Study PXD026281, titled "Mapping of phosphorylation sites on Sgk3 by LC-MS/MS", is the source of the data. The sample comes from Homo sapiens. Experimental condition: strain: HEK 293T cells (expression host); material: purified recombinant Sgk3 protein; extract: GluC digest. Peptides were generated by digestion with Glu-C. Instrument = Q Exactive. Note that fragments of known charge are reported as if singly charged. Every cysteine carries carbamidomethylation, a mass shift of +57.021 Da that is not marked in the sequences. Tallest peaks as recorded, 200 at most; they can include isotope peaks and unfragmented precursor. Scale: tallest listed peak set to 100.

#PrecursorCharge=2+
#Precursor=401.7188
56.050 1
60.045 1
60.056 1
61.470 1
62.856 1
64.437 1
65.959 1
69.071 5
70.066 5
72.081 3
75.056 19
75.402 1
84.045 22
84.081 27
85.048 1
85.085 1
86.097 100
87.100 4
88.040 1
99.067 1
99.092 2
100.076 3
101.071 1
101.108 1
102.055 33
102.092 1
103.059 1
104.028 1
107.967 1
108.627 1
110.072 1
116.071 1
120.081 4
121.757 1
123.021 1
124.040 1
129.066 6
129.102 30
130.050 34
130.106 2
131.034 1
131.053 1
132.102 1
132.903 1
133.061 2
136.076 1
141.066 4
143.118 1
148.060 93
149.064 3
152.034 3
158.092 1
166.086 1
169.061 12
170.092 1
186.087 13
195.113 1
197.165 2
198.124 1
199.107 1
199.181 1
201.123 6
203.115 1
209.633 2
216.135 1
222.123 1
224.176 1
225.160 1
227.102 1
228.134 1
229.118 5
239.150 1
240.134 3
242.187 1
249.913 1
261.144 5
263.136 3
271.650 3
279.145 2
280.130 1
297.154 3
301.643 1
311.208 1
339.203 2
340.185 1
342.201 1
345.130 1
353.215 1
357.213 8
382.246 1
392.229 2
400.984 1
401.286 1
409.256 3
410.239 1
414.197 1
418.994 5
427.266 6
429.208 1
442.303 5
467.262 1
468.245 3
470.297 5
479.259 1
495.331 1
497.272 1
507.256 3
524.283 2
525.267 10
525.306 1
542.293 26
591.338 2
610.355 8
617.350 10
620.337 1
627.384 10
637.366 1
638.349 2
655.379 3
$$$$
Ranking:
#1 GQKLDIE	0.40
Peak assignments: 86.097: L/I immonium, 148.060: y(1), 130.050: y(1)-H2O, 102.055: E immonium, 84.081: K-NH3 immonium, 542.293: b(5), 84.045: E-H2O immonium, 186.087: b(2), 169.061: b(2)-NH3, 627.384: a(6), 525.267: b(5)-NH3, 617.350: y(5), 357.213: internal-KLD, 201.123: internal-LD-CO, 427.266: b(4), 261.144: y(2), 229.118: internal-LD, 470.297: internal-KLDI, 87.100: L/I immonium iso1, 263.136: b(5)-NH3^2, 409.256: b(4)-H2O, 271.650: b(5)^2, 297.154: b(3)-NH3, 655.379: b(6), 149.064: y(1) iso1, 524.283: b(5)-H2O, 638.349: b(6)-NH3, 410.239: b(4)-NH3, 88.040: D immonium, 85.085: K-NH3 immonium iso1, 242.187: internal-KL, 101.071: Q immonium, 158.092: a(2), 85.048: E-H2O immonium iso1, 131.053: y(1)-H2O iso1, 103.059: E immonium iso1, 342.201: internal-LDI, 101.108: K immonium, 637.366: b(6)-H2O